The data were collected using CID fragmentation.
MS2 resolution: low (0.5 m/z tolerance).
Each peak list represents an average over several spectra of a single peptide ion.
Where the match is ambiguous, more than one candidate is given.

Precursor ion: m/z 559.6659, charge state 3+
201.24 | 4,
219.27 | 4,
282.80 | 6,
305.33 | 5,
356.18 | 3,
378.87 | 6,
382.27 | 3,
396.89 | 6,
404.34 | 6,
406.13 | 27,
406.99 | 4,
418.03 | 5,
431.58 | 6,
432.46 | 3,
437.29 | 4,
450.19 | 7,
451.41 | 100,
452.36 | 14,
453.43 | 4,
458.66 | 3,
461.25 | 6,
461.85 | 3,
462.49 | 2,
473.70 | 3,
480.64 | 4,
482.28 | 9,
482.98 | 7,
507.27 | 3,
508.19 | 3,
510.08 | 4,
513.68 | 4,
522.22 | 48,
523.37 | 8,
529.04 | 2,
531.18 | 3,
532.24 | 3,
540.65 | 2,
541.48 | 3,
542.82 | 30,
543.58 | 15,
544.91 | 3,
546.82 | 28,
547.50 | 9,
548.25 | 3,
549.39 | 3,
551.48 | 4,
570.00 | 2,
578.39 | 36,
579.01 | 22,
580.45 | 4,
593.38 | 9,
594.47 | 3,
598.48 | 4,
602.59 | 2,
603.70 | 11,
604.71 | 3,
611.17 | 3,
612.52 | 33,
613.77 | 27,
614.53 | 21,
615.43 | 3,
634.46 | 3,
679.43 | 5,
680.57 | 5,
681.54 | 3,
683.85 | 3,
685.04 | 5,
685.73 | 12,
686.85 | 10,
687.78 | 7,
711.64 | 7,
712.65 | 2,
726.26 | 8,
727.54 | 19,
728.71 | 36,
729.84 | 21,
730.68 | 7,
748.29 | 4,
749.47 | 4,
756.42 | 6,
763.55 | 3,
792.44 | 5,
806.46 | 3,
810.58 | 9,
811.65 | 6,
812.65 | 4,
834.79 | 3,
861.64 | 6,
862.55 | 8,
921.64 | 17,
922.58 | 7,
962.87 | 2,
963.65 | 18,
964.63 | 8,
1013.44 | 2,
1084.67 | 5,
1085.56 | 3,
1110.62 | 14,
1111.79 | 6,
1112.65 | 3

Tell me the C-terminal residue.
Lysine (K).

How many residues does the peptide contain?
A total of 9 residues.

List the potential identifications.
[iTRAQ8plex]-VFQIEYAAK[iTRAQ8plex] (secure, 99%)

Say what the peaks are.
- y1, 451.41
- y2, 522.22
- y3, 593.38
- y4, 756.42
- b1, 404.34
- b2, 551.48
- b3, 679.43
- b4, 792.44
- b5, 921.64
- b6, 1084.67
- b6 2+, 542.82
- b7 2+, 578.39
- b8 2+, 613.77
- y1 M+1, 452.36
- y3 M+1, 594.47
- b5 M+1, 922.58
- b6 M+1, 1085.56

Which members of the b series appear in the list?
b1, b2, b3, b4, b5, b6, b7 and b8.

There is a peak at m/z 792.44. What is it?
m/z 792.44 is due to b4, that is, the first 4 residues (VFQI), charge 1+.

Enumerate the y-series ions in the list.
y1, y2, y3 and y4.

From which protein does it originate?
Proteasome subunit alpha type-3 (PAG1, O23715), residues 21 to 29.